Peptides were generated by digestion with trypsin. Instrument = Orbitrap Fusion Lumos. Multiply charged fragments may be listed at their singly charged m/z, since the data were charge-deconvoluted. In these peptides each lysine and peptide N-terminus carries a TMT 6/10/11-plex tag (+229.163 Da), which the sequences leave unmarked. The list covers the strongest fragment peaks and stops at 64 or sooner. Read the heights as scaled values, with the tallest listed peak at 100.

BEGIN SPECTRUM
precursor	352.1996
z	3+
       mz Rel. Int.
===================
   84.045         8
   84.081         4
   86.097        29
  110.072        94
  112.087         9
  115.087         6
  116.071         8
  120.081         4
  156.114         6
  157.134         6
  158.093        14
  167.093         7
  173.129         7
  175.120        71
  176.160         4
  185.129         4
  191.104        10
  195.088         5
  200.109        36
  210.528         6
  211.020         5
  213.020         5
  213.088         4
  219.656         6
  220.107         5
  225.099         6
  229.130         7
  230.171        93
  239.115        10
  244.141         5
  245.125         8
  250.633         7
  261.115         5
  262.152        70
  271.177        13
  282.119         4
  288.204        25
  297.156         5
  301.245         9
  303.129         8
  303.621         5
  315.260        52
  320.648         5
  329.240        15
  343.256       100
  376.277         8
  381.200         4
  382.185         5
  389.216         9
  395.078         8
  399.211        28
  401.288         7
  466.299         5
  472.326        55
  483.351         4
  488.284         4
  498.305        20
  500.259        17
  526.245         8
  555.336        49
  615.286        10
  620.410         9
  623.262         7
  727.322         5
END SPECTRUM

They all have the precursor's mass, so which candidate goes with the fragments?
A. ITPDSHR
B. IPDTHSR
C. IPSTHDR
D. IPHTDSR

Candidate B, IPDTHSR. Matched b and y ions by option: 4 for A, 9 for B, 3 for C and 4 for D.

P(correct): 99%
Peak labels: 343.26 is b1; 110.07 is immonium H; 230.17 is whole tag; 175.12 is y1; 262.15 is y2; 315.26 is a1; 555.34 is b3; 200.11 is y3^2; 86.10 is immonium L/I; 399.21 is y3; 500.26 is y4; 158.09 is y1-17; 239.12 is internal-TH; 191.10 is y3-18^2; 615.29 is y5; 112.09 is immonium R-17; 245.13 is y2-17; 250.63 is y4^2; 225.10 is internal-HS; 244.14 is y2-18; 382.19 is y3-17; 381.20 is y3-18; 213.09 is internal-PD